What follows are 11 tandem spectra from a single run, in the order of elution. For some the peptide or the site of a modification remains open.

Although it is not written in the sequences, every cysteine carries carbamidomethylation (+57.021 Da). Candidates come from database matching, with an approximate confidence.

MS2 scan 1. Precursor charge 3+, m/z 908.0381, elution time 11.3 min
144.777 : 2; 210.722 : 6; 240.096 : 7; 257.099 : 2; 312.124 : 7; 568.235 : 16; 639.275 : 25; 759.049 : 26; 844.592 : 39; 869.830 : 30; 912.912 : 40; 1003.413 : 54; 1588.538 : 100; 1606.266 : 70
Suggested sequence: [Gln->pyro-Glu]-QAEQQASSTAGSSASESESEEGDSHSR
Confidence in the match: about even, 60%
Peak labels:
144.777 : 2 <?>; 210.722 : 6 <?>; 240.096 : 7 <?>; 257.099 : 2 <?>; 312.124 : 7 <b(3)>; 568.235 : 16 <b(5)>; 639.275 : 25 <b(6)>; 759.049 : 26 <?>; 844.592 : 39 <?>; 869.830 : 30 <?>; 912.912 : 40 <?>; 1003.413 : 54 <y(9)>; 1588.538 : 100 <?>; 1606.266 : 70 <?>

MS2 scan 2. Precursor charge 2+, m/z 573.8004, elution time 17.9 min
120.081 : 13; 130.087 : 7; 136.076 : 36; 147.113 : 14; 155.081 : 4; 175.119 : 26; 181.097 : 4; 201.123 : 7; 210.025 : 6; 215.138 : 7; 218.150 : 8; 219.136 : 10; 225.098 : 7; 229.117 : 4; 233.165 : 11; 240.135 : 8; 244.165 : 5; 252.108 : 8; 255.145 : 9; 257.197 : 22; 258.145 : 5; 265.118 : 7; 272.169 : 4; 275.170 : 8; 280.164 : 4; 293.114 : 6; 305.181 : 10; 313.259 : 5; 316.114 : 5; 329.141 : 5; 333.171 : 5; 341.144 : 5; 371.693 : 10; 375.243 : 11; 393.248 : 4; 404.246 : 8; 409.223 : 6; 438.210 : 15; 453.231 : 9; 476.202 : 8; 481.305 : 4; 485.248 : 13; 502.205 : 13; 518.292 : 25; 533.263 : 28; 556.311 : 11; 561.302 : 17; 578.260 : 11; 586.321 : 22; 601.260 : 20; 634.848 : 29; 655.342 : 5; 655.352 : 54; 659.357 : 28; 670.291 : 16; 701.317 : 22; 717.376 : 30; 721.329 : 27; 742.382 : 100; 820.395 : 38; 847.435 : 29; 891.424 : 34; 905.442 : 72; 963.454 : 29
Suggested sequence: LAAAVCDSLAR
Confidence in the match: highly likely, 90%
Peak labels:
120.081 : 13 <?>; 130.087 : 7 <?>; 136.076 : 36 <?>; 147.113 : 14 <?>; 155.081 : 4 <?>; 175.119 : 26 <y(1)>; 181.097 : 4 <?>; 201.123 : 7 <?>; 210.025 : 6 <?>; 215.138 : 7 <?>; 218.150 : 8 <?>; 219.136 : 10 <?>; 225.098 : 7 <?>; 229.117 : 4 <?>; 233.165 : 11 <?>; 240.135 : 8 <?>; 244.165 : 5 <?>; 252.108 : 8 <?>; 255.145 : 9 <?>; 257.197 : 22 <?>; 258.145 : 5 <?>; 265.118 : 7 <?>; 272.169 : 4 <?>; 275.170 : 8 <?>; 280.164 : 4 <?>; 293.114 : 6 <?>; 305.181 : 10 <?>; 313.259 : 5 <?>; 316.114 : 5 <?>; 329.141 : 5 <?>; 333.171 : 5 <?>; 341.144 : 5 <?>; 371.693 : 10 <?>; 375.243 : 11 <?>; 393.248 : 4 <?>; 404.246 : 8 <?>; 409.223 : 6 <?>; 438.210 : 15 <?>; 453.231 : 9 <?>; 476.202 : 8 <?>; 481.305 : 4 <?>; 485.248 : 13 <?>; 502.205 : 13 <?>; 518.292 : 25 <?>; 533.263 : 28 <?>; 556.311 : 11 <?>; 561.302 : 17 <y(5)>; 578.260 : 11 <?>; 586.321 : 22 <?>; 601.260 : 20 <?>; 634.848 : 29 <?>; 655.342 : 5 <?>; 655.352 : 54 <?>; 659.357 : 28 <?>; 670.291 : 16 <?>; 701.317 : 22 <b(7)>; 717.376 : 30 <?>; 721.329 : 27 <y(6)>; 742.382 : 100 <?>; 820.395 : 38 <y(7)>; 847.435 : 29 <?>; 891.424 : 34 <y(8)>; 905.442 : 72 <?>; 963.454 : 29 <?>

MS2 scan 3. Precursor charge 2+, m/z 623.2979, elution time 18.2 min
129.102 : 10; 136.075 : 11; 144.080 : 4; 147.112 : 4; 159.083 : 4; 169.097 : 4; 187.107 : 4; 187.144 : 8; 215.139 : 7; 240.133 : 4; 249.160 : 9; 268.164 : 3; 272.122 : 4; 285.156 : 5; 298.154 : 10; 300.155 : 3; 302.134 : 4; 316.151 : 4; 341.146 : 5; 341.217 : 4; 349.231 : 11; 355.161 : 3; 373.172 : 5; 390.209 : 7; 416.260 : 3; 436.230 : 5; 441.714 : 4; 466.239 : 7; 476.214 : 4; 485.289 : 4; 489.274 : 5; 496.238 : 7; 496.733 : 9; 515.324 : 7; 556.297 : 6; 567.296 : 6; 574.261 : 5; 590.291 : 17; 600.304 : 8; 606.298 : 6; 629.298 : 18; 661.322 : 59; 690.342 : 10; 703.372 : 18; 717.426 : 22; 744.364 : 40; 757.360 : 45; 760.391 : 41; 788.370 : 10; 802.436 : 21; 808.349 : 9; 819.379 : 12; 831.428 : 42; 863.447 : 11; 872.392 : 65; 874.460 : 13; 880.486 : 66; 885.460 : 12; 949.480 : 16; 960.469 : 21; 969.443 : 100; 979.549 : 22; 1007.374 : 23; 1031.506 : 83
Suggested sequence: LYPDQYYQR
Confidence in the match: highly likely, 85%
Peak labels:
129.102 : 10 <?>; 136.075 : 11 <imm. Y>; 144.080 : 4 <?>; 147.112 : 4 <?>; 159.083 : 4 <?>; 169.097 : 4 <?>; 187.107 : 4 <?>; 187.144 : 8 <?>; 215.139 : 7 <?>; 240.133 : 4 <?>; 249.160 : 9 <a(2)>; 268.164 : 3 <?>; 272.122 : 4 <?>; 285.156 : 5 <?>; 298.154 : 10 <?>; 300.155 : 3 <?>; 302.134 : 4 <?>; 316.151 : 4 <?>; 341.146 : 5 <internal-PDQ>; 341.217 : 4 <?>; 349.231 : 11 <?>; 355.161 : 3 <?>; 373.172 : 5 <?>; 390.209 : 7 <?>; 416.260 : 3 <?>; 436.230 : 5 <?>; 441.714 : 4 <?>; 466.239 : 7 <y(3)>; 476.214 : 4 <y(7)-18(2+)>; 485.289 : 4 <?>; 489.274 : 5 <?>; 496.238 : 7 <?>; 496.733 : 9 <?>; 515.324 : 7 <?>; 556.297 : 6 <?>; 567.296 : 6 <?>; 574.261 : 5 <?>; 590.291 : 17 <?>; 600.304 : 8 <?>; 606.298 : 6 <?>; 629.298 : 18 <y(4)>; 661.322 : 59 <?>; 690.342 : 10 <?>; 703.372 : 18 <?>; 717.426 : 22 <?>; 744.364 : 40 <?>; 757.360 : 45 <y(5)>; 760.391 : 41 <?>; 788.370 : 10 <?>; 802.436 : 21 <?>; 808.349 : 9 <?>; 819.379 : 12 <?>; 831.428 : 42 <?>; 863.447 : 11 <?>; 872.392 : 65 <y(6)>; 874.460 : 13 <?>; 880.486 : 66 <?>; 885.460 : 12 <?>; 949.480 : 16 <?>; 960.469 : 21 <?>; 969.443 : 100 <y(7)>; 979.549 : 22 <?>; 1007.374 : 23 <?>; 1031.506 : 83 <?>
Probably co-isolated: TLAEAVAAEGSAR [z=2] - b(2) 215.139; y(4) 390.209; y(6) 590.291; y(7) 661.322; y(8) 760.391; y(9) 831.428; y(10) 960.469; y(11) 1031.506

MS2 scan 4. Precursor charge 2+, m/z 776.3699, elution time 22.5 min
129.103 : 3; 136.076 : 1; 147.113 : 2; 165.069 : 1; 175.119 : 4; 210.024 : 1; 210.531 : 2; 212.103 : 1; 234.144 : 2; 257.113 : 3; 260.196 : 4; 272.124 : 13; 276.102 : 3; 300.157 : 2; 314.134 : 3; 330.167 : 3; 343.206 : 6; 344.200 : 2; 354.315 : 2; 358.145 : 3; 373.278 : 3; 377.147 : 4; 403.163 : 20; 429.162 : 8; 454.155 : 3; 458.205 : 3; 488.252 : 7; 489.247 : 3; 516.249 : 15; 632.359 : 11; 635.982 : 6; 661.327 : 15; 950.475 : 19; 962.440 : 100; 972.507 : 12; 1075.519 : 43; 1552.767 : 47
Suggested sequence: unidentified

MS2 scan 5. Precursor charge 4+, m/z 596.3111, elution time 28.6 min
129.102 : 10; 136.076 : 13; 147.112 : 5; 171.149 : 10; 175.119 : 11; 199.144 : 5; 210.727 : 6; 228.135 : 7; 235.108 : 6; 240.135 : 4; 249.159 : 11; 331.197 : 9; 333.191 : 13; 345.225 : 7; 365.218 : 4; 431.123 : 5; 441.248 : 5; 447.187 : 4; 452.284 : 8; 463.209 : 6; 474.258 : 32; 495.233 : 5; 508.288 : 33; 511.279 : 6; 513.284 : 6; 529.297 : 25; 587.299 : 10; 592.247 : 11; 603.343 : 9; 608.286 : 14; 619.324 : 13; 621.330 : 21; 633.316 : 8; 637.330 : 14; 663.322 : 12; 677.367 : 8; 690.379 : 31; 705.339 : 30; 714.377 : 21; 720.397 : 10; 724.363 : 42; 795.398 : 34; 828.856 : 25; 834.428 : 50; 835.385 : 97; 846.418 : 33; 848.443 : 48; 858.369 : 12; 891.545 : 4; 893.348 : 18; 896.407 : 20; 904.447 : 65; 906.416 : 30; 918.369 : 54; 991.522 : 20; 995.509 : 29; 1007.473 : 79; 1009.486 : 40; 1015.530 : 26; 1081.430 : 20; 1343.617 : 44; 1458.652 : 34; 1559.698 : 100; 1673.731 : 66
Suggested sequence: VVEGM[Oxidation]DVVYKVEAVGTSSGKPSK
Confidence in the match: highly likely, 90%
Peak labels:
129.102 : 10 <y(1)-18>; 136.076 : 13 <imm. Y>; 147.112 : 5 <y(1)>; 171.149 : 10 <a(2)>; 175.119 : 11 <?>; 199.144 : 5 <b(2)>; 210.727 : 6 <?>; 228.135 : 7 <?>; 235.108 : 6 <?>; 240.135 : 4 <?>; 249.159 : 11 <?>; 331.197 : 9 <y(3)>; 333.191 : 13 <?>; 345.225 : 7 <?>; 365.218 : 4 <?>; 431.123 : 5 <?>; 441.248 : 5 <?>; 447.187 : 4 <?>; 452.284 : 8 <?>; 463.209 : 6 <?>; 474.258 : 32 <y(10)(2+)>; 495.233 : 5 <?>; 508.288 : 33 <?>; 511.279 : 6 <?>; 513.284 : 6 <y(15)(3+)>; 529.297 : 25 <?>; 587.299 : 10 <?>; 592.247 : 11 <?>; 603.343 : 9 <y(6)>; 608.286 : 14 <?>; 619.324 : 13 <?>; 621.330 : 21 <?>; 633.316 : 8 <?>; 637.330 : 14 <?>; 663.322 : 12 <?>; 677.367 : 8 <?>; 690.379 : 31 <y(7)>; 705.339 : 30 <?>; 714.377 : 21 <?>; 720.397 : 10 <?>; 724.363 : 42 <?>; 795.398 : 34 <?>; 828.856 : 25 <?>; 834.428 : 50 <?>; 835.385 : 97 <?>; 846.418 : 33 <?>; 848.443 : 48 <y(9)>; 858.369 : 12 <?>; 891.545 : 4 <?>; 893.348 : 18 <?>; 896.407 : 20 <?>; 904.447 : 65 <?>; 906.416 : 30 <?>; 918.369 : 54 <?>; 991.522 : 20 <?>; 995.509 : 29 <?>; 1007.473 : 79 <?>; 1009.486 : 40 <?>; 1015.530 : 26 <?>; 1081.430 : 20 <?>; 1343.617 : 44 <?>; 1458.652 : 34 <?>; 1559.698 : 100 <?>; 1673.731 : 66 <?>

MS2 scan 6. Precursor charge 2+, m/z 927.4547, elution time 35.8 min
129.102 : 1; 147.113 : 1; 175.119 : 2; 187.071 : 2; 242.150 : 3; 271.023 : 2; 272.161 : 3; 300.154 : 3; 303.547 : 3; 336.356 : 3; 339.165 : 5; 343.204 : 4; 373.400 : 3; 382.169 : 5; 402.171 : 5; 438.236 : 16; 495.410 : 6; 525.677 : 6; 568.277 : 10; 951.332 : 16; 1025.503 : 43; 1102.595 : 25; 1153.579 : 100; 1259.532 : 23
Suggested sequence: no confident match

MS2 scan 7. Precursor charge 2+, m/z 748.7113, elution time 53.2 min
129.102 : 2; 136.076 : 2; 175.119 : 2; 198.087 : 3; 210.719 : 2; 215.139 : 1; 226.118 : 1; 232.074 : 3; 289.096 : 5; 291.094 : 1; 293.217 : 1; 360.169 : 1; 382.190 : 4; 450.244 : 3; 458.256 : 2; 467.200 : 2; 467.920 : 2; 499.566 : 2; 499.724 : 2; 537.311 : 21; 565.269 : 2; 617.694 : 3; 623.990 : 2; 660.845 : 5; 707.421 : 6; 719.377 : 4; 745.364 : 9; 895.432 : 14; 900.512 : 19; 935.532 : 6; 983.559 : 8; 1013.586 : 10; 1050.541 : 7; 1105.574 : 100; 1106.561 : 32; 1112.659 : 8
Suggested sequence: no peptide assigned

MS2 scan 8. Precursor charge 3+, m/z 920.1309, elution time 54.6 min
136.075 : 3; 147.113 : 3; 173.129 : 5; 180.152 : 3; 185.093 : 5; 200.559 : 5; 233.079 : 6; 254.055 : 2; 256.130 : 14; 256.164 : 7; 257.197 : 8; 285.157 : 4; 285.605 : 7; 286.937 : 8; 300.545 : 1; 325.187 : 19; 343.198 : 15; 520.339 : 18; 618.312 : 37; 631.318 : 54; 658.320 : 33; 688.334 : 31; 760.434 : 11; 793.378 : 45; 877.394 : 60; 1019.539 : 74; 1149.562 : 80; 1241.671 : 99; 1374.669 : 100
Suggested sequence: unassigned

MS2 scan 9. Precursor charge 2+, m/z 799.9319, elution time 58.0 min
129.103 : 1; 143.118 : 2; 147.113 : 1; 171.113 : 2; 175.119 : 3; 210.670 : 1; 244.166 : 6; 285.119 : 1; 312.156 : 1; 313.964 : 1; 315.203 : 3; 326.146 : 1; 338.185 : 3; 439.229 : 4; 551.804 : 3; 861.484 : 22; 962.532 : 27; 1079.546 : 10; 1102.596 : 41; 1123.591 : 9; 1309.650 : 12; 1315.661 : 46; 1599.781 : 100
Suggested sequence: no peptide assigned

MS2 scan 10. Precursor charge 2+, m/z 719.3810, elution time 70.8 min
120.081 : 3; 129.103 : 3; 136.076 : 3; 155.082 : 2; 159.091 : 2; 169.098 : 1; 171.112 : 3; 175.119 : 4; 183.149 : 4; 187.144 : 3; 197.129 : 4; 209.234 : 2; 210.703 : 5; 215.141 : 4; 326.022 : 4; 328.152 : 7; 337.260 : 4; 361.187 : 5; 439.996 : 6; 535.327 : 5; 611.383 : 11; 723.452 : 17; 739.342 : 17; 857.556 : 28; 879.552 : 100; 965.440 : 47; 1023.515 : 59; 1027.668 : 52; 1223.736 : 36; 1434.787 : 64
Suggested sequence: no peptide assigned

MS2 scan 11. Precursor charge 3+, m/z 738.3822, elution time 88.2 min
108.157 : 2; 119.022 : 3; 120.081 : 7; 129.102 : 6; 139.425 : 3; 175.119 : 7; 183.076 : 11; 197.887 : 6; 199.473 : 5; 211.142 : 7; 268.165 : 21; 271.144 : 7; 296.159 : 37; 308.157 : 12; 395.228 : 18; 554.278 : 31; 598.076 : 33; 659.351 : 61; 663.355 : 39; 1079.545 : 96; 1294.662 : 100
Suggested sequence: unknown

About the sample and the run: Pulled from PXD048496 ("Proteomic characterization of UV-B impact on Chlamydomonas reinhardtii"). Sample origin: Chlamydomonas reinhardtii. The study examines how UV-B exposure changes the proteome of the green alga Chlamydomonas reinhardtii, with attention to photoprotection and light-harvesting complex proteins. Cells were exposed to UV-B or kept under a UV-B-blocking filter, both under dim white light, for 16 h, in three biological replicates each. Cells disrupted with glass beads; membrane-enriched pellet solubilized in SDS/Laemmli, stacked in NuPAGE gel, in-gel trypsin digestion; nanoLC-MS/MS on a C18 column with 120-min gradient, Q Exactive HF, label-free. The protein sample was treated with trypsin for digestion. What were the spectra measured on? Q Exactive HF.